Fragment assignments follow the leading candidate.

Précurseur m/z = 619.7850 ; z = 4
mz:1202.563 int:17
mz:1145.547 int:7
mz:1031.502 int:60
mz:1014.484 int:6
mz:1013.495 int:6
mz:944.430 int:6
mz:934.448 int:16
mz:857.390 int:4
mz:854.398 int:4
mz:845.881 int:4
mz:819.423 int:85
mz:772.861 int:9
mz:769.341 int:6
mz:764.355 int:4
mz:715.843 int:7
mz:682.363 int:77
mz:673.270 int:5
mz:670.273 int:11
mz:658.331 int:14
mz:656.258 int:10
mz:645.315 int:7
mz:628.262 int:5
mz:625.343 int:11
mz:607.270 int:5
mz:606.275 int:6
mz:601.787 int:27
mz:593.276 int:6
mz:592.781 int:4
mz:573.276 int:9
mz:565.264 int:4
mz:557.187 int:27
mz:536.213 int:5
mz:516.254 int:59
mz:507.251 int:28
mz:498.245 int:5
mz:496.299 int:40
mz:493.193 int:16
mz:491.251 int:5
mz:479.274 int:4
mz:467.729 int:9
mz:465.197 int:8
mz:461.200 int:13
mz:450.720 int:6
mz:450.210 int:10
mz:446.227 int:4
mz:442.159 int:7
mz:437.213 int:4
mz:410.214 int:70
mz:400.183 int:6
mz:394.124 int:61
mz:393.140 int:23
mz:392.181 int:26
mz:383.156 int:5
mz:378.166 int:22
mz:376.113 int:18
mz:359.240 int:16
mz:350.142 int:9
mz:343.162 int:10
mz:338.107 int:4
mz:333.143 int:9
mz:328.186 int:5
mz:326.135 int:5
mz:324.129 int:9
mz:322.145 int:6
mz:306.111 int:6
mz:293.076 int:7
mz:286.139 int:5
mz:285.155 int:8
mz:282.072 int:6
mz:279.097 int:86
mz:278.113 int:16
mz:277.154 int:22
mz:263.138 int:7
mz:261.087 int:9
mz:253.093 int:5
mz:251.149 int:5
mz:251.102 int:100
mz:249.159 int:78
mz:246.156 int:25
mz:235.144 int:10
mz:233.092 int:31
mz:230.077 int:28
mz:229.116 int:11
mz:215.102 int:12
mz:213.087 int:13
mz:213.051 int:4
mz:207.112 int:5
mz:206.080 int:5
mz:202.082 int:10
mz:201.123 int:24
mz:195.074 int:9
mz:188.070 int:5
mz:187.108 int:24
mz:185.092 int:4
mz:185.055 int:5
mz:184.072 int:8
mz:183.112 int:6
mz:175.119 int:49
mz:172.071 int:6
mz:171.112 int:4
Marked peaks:
171.112	internal LG
172.071	internal GN
175.119	y1
185.092	internal PD-CO
187.108	internal DV-CO
202.082	internal ND-CO
213.087	internal PD
215.102	internal DV
230.077	internal ND
235.144	internal VY-CO
246.156	y2
249.159	a2
251.102	internal YD-CO
251.149	internal HL
253.093	internal DH
263.138	internal VY
277.154	b2
278.113	internal YN
279.097	internal YD
285.155	internal LGN
286.139	internal DLG
324.129	internal HGE
343.162	internal NDL
359.240	y3
378.166	internal YDV
392.181	b3
393.140	internal YND
394.124	internal DYD
400.183	internal NDLG
410.214	y7^2
437.213	internal GEHL
442.159	internal YDY
467.729	y8^2
479.274	y4-NH3
493.193	internal DYDV
496.299	y4
507.251	y9-H2O^2
516.254	y9^2
536.213	internal PDHGE
557.187	internal YDYD
573.276	y10^2
592.781	y11-H2O^2
593.276	y11-NH3^2
601.787	y11^2
625.343	y5
658.331	y12^2
670.273	b5
673.270	internal PDHGEH
682.363	y6
715.843	y13^2
764.355	y14-NH3^2
769.341	b6
772.861	y14^2
819.423	y7
845.881	y15-NH3^2
854.398	y15^2
934.448	y8
1013.495	y9-H2O
1014.484	y9-NH3
1031.502	y9
1145.547	y10
1202.563	y11
Likeliest peptide: IYDYDVYNDLGNPDHGEHLAR
Confidence: secure, 99%
PTMs: none | Monoisotopic mass: 2475.1091 Da | Precursor mass error: +0.7 ppm | Share of listed intensity explained: 82% | Measured neutral mass: 2475.111 Da

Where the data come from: Protease used: trypsin. MS/MS fragmentation: HCD.